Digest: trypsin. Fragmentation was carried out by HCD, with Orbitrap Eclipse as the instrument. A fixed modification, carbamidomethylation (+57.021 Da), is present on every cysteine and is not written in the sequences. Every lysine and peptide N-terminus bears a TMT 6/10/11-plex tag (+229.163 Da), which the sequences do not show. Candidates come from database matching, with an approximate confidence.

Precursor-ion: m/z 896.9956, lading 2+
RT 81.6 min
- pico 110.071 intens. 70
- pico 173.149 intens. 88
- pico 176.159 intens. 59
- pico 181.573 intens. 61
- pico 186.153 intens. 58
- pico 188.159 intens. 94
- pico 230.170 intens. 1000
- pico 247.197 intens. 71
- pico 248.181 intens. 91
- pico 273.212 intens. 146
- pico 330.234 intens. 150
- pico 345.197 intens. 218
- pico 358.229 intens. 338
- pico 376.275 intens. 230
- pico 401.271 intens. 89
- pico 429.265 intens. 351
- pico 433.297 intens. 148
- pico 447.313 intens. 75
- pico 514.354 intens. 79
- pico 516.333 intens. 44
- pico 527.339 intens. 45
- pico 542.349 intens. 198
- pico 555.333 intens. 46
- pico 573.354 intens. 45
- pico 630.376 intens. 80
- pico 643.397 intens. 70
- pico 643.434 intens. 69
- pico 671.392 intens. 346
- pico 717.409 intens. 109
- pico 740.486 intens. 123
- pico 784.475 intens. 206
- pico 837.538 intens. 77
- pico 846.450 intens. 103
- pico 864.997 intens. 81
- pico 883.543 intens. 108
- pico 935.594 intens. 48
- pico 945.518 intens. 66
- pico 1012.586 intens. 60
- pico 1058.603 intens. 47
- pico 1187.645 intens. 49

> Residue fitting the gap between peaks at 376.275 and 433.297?
Observed 57.022, residue mass 57.021, matched to glycine (G).

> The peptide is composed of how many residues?
Peptide length = 13 residues.

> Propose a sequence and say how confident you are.
QAIELVESGGM(ox)GK
Conf.: secure, 99%
Next best: nothing close

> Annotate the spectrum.
- 376.275: y1+
- 433.297: y2+
- 358.229: b1+
- 429.265: b2+
- 542.349: b3+
- 671.392: b4+
- 784.475: b5+
- 883.543: b6+
- 1012.586: b7+
- 516.333: y3-CH4SO+
- 573.354: y4-CH4SO+
- 630.376: y5-CH4SO+
- 717.409: y6-CH4SO+
- 846.450: y7-CH4SO+
- 945.518: y8-CH4SO+
- 1058.603: y9-CH4SO+
- 1187.645: y10-CH4SO+
- 330.234: a1+
- 401.271: a2+
- 514.354: a3+
- 643.397: a4+
- 864.997: parent-CH4SO++
- 230.170: whole tag

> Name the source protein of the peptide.
Sodium/hydrogen exchanger 1 (Slc9a1, Q61165), residues 588 to 600.

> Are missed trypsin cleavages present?
No missed cleavages.